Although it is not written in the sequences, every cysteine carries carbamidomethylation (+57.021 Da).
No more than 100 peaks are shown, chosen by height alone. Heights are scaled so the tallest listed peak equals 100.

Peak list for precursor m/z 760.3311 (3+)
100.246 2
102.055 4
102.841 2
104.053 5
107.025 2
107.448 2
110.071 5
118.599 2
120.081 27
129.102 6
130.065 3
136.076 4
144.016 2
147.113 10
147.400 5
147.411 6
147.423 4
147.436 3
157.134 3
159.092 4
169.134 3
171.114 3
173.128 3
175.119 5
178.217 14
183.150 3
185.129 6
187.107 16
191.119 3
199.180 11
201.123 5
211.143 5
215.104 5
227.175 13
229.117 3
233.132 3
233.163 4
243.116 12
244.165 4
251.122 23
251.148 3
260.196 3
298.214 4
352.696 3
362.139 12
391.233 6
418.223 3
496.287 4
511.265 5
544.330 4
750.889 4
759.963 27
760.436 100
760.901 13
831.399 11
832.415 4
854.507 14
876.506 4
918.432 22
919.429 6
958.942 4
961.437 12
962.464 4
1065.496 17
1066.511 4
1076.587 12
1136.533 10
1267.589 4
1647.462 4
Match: M(+15.99)FEATTWEMAFSGDDFHIK (prob. 0.70); or MFEATTWEM(+15.99)AFSGDDFHIK (prob. 0.20)
Assigned peaks for the first candidate:
immonium E: 102.055
immonium M: 104.053
immonium H: 110.071
immonium F: 120.081
y1-H2O+: 129.102
y1+: 147.113
immonium W: 159.092
y2+: 260.196
y4+: 544.330
y7+: 831.399
y7+ 13C: 832.415
y8+: 918.432
y8+ 13C: 919.429
y9+: 1065.496
y9+ 13C: 1066.511
y10+: 1136.533
y11+: 1267.589

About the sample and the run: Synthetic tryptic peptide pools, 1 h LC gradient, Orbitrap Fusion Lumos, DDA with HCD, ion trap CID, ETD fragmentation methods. Sample details: run type: standard; material: synthetic tryptic peptide pool. Fragmentation mode: HCD. Source: synthetic peptides.